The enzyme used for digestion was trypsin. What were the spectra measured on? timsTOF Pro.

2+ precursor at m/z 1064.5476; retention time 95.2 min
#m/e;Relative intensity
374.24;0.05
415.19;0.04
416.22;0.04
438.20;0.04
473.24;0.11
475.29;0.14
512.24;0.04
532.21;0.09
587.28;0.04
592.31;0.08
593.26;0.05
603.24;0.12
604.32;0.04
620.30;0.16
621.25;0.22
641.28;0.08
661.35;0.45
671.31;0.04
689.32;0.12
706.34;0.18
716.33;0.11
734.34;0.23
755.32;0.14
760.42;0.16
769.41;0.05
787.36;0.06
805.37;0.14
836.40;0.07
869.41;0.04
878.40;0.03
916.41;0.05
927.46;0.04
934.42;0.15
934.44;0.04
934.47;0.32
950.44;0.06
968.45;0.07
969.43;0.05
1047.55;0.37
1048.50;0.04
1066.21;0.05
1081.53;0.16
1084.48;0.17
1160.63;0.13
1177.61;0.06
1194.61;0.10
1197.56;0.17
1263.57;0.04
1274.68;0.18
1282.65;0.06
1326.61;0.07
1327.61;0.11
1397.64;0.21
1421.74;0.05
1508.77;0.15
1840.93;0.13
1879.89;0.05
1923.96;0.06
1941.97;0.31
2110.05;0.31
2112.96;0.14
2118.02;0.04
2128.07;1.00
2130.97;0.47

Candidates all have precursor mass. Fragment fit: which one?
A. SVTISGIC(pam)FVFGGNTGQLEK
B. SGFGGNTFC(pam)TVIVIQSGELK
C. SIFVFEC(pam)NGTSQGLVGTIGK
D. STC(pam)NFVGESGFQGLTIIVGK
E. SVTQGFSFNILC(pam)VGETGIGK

(E)
Number of matched b and y ions: 3 for A, 2 for B, 1 for C, 0 for D and 19 for E.

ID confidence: very strong, 99%
Fragment matches:
- y4, 374.24
- y5, 475.29
- y6, 604.32
- y7, 661.35
- y8, 760.42
- y9, 934.47
- y10, 1047.55
- y11, 1160.63
- y12, 1274.68
- y13, 1421.74
- y14, 1508.77
- y17, 1840.93
- y18, 1941.97
- b4, 416.22
- b5, 473.24
- b6, 620.30
- b9, 968.45
- b10, 1081.53
- b11, 1194.61
- y18-H2O, 1923.96
- b7-H2O, 689.32
- b8-H2O, 836.40
- b9-H2O, 950.44
- b11-NH3, 1177.61
- a6, 592.31
- p, 2128.07